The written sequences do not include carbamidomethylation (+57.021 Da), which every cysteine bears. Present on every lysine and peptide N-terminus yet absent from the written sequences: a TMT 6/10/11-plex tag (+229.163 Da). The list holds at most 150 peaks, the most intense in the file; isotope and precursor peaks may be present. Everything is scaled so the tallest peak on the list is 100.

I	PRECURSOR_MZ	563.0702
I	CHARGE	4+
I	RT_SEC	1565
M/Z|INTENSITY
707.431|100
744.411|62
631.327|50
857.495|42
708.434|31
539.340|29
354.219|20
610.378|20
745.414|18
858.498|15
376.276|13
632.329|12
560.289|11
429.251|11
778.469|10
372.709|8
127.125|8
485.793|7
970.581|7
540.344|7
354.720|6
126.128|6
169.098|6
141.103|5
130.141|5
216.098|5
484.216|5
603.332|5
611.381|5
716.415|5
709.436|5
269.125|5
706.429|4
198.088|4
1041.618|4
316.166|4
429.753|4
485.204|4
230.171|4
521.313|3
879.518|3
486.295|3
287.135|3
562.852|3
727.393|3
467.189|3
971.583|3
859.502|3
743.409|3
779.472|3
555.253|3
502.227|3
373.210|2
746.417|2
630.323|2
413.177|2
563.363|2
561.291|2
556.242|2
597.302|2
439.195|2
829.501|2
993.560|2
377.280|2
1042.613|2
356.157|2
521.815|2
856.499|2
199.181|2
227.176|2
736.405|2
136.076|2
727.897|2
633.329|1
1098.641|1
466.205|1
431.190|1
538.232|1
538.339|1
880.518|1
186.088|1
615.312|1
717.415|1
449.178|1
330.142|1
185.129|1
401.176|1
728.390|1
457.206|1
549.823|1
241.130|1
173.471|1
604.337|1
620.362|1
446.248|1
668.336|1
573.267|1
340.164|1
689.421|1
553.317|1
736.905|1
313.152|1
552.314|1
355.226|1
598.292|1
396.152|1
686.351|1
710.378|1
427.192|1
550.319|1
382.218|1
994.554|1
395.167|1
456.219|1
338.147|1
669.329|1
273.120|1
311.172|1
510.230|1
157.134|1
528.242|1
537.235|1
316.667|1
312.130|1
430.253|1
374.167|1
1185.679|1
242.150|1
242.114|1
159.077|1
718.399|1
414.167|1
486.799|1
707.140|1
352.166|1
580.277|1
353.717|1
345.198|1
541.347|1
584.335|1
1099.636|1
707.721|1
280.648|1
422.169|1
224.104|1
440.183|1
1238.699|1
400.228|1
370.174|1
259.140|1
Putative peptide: DTNALLLAGSANTAPAYK (0.99)
PTMs: only the fixed ones
Formula: C94[13C]8H167N23[15N]2O31
Calculated mass: 2248.2469 Da
Mass error: +2.1 ppm
Matched intensity: 80%
Bond coverage: 17 of 17
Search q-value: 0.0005
Measured neutral mass: 2248.252 Da
Assigned peaks:
mz,ion
376.276,y1
539.340,y2
610.378,y3
707.431,y4
354.219,y4++
778.469,y5
879.518,y6
993.560,y7
345.198,b1
446.248,b2
560.289,b3
631.327,b4
744.411,b5
857.495,b6
970.581,b7
1041.618,b8
1098.641,b9
1185.679,b10
689.421,y4-H2O
1238.699,b11-H2O
603.332,a4
716.415,a5
829.501,a6
141.103,int. AP-CO
157.134,int. AL-CO
159.077,int. SA
169.098,int. AP
185.129,int. AL
186.088,int. NA
198.088,int. TN-H2O
199.181,int. LL-CO
216.098,int. TN
227.176,int. LL
242.150,int. LAG
269.125,int. TNA-H2O
273.120,int. SAN
287.135,int. TNA
330.142,int. GSAN
374.167,int. SANT
136.076,imm(Y)
230.171,cleaved tag
126.128,reporter
127.125,reporter
130.141,reporter
354.720,y4++ isotope
377.280,y1 isotope
540.344,y2 isotope
541.347,y2 2nd isotope
561.291,b3 isotope
604.337,a4 isotope
611.381,y3 isotope
632.329,b4 isotope
633.329,b4 2nd isotope
708.434,y4 isotope
709.436,y4 2nd isotope
717.415,a5 isotope
745.414,b5 isotope
746.417,b5 2nd isotope
779.472,y5 isotope
858.498,b6 isotope
859.502,b6 2nd isotope
880.518,y6 isotope
971.583,b7 isotope
994.554,y7 isotope
1042.613,b8 isotope
1099.636,b9 isotope

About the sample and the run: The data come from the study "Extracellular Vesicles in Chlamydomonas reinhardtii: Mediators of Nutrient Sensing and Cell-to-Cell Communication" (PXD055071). Sample: Chlamydomonas reinhardtii. Experimental condition: material: extracellular vesicles from culture medium. The protease here was trypsin. The measurements used Orbitrap Fusion as the mass spectrometer and HCD for fragmentation.